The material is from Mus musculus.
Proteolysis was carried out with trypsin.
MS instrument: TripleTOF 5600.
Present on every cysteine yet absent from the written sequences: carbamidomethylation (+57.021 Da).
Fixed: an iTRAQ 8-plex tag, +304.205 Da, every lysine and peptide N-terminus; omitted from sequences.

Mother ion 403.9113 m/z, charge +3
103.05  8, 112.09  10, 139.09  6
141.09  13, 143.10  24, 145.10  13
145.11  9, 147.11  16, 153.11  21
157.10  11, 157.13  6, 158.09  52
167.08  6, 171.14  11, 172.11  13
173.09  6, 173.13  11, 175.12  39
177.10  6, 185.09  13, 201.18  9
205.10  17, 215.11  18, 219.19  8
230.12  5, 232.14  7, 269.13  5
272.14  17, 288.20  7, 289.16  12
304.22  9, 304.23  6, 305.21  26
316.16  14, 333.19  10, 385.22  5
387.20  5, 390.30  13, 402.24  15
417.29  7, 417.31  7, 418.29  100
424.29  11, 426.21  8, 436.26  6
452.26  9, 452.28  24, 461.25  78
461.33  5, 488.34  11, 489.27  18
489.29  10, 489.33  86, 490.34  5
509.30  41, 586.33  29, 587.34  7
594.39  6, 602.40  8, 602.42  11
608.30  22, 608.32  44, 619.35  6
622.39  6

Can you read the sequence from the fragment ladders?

The neutral mass calculated from the precursor m/z 403.9113 and charge 3+ is 1208.712 Da.

Here is the y series, read from the C-terminus and starting from water plus a proton (19.018):
y1 175.12: +156.10 = R
y2 232.14: +57.02 = G
y3 333.19: +101.05 = T
y ion 461.25: +128.06 = a gap (could be Q, or A + G, in either order)
y ion 608.32: +147.07 = F
Gap from the last y ion to MH+: 601.40 = an open gap

Start at 1.007 (a proton) and follow the b series from the N-terminus:
b1 418.29: +417.28 = L/I with the terminal +304.21
b2 489.33: +71.04 = A
b3 602.42: +113.09 = L/I

Combined: LALF<128.06>TGR. These steps give only the mass of each gap. Each L may be isoleucine.

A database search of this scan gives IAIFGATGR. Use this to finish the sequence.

128.06 = GA (calculated 128.059)
The peptide's calculated mass is 1208.718 Da.

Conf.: 99%
Matched peaks: 112.09 = imm(R-17); 145.10 = int AT-28; 158.09 = y(1)-17; 173.09 = int AT; 175.12 = y(1); 177.10 = int FG-28; 205.10 = int FG; 215.11 = y(2)-17; 230.12 = int GAT; 232.14 = y(2); 316.16 = y(3)-17; 333.19 = y(3); 387.20 = y(4)-17; 390.30 = a(1); 418.29 = b(1); 461.25 = y(5); 461.33 = a(2); 489.33 = b(2); 602.42 = b(3); 608.32 = y(6)